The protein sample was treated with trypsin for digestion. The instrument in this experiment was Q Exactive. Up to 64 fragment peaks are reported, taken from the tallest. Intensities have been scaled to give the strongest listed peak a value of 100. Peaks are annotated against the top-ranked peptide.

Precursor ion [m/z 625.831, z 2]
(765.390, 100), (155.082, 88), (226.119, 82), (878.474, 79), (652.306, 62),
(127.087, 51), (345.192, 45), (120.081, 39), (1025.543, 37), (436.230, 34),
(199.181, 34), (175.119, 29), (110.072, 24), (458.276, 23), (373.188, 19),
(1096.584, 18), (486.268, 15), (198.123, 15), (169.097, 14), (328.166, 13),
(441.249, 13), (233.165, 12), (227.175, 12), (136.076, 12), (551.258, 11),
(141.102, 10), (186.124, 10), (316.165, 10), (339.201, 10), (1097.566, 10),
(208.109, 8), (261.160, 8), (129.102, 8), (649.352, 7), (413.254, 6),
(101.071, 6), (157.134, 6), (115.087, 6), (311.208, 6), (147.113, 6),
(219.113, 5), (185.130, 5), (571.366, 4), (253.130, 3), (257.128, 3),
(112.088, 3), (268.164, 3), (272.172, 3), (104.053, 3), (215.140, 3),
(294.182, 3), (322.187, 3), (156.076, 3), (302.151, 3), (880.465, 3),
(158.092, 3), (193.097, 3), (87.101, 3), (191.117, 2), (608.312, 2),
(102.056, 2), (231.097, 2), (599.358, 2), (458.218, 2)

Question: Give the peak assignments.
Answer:
mz,ion
175.119,y1
322.187,y2
436.230,y3
551.258,y4
652.306,y5
765.390,y6
878.474,y7
1025.543,y8
1096.584,y9
155.082,b2
226.119,b3
373.188,b4
486.268,b5
599.358,b6
158.092,y1-NH3
208.109,b3-H2O
127.087,a2
198.123,a3
345.192,a4
458.276,a5
141.102,int PA-CO
169.097,int PA
191.117,int AF-CO
199.181,int LI-CO
215.140,int IT
219.113,int AF
227.175,int LI
233.165,int FL-CO
261.160,int FL
316.165,int PAF
112.088,imm. R-NH3
120.081,imm. F

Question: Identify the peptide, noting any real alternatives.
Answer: GPAFLITDNFR - firm, 99%

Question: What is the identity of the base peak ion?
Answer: Identity of m/z 765.390: y6 - the last 6 residues (ITDNFR), charge 1+.

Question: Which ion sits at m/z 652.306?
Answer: The peak at m/z 652.306 comes from y5, that is, the last 5 residues (TDNFR), charge 1+.

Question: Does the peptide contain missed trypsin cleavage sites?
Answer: The peptide contains none.